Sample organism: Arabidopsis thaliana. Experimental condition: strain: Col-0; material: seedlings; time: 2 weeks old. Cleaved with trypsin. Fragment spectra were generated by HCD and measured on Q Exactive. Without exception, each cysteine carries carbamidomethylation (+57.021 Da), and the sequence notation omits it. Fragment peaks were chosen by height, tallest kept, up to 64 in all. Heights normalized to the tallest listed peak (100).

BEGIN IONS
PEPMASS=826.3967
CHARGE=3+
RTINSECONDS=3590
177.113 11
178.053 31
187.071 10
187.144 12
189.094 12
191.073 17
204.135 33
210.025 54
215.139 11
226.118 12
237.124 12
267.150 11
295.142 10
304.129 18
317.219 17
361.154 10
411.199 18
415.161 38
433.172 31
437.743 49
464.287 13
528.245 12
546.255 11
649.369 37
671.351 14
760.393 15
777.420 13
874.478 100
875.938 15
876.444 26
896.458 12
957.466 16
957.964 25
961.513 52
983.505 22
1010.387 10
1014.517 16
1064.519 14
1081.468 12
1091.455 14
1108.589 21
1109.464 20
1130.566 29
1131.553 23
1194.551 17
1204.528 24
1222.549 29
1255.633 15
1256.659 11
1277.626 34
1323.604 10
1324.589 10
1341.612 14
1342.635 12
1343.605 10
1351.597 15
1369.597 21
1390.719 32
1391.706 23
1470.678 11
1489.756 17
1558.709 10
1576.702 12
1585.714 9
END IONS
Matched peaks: nothing assigned
Peptide matches: unidentified
Neutral mass: 2476.168 Da